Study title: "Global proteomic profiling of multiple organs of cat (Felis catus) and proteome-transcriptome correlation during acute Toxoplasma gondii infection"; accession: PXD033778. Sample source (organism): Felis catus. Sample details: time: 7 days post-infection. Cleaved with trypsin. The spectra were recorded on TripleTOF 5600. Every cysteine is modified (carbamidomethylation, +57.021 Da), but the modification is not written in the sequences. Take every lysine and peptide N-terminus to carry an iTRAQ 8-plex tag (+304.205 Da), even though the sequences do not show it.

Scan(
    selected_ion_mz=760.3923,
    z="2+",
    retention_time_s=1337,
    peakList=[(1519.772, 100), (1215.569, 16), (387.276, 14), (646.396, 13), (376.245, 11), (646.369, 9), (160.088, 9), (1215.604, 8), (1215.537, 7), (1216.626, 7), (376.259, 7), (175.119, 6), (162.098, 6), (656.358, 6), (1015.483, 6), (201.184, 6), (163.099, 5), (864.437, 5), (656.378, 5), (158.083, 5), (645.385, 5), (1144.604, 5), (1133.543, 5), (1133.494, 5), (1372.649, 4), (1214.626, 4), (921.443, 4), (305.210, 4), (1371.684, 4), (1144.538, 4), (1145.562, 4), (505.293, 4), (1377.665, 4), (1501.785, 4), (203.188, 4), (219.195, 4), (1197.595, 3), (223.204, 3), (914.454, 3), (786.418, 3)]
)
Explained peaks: 387.276 [y3] | 376.245 [b1] | 175.119 [y1] | 864.437 [b5] | 656.378 [y6] | 1133.543 [b8] | 921.443 [b6] | 305.210 [tag ion] | 1144.538 [y10] | 505.293 [b2] | 914.454 [y8]
Proposed peptides:
1. AETEEGPDVLR: secure
Calculated mass: 1518.7833 Da
Explained intensity: 20%
Cleavages seen: 7 of 10
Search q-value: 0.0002
Taxon: Felis catus
Neutral mass: 1518.770 Da